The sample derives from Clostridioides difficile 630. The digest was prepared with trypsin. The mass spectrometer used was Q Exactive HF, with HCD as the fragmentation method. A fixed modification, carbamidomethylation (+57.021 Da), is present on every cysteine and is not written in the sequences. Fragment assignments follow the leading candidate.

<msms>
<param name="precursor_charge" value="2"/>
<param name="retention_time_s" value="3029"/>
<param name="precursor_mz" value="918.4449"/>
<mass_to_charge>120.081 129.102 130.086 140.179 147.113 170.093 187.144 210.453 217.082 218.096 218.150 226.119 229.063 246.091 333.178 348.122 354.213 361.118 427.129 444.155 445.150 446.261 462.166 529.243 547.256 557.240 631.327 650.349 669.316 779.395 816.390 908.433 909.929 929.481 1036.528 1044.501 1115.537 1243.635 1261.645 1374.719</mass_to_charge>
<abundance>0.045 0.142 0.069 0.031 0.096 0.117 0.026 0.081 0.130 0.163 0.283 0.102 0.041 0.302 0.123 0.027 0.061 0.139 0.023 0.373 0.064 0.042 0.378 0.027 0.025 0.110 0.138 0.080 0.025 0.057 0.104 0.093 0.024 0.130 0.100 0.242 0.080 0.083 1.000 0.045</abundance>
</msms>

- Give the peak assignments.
  * 147.113 = y1
* 218.150 = y2
* 333.178 = y3
* 446.261 = y4
* 650.349 = y6
* 779.395 = y7
* 908.433 = y8
* 1036.528 = y9
* 1261.645 = y11
* 631.327 = y11++
* 1374.719 = y12
* 246.091 = b2
* 361.118 = b3
* 462.166 = b4
* 129.102 = y1-H2O
* 130.086 = y1-NH3
* 1243.635 = y11-H2O
* 229.063 = b2-NH3
* 444.155 = b4-H2O
* 557.240 = b5-H2O
* 218.096 = a2
* 909.929 = precursor-NH3++
* 217.082 = internal DT
* 226.119 = internal PQ
* 348.122 = internal MDT
* 354.213 = internal PQK
* 669.316 = internal PQKEEG
* 120.081 = imm(F)

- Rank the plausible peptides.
  1. NMDTIPQKEEGFIDAK | 0.99

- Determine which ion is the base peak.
  The ion at m/z 1261.645 is y11, corresponding to the last 11 residues (PQKEEGFIDAK), charge 1+.

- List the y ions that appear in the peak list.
  y1, y2, y3, y4, y6, y7, y8, y9, y11 and y12.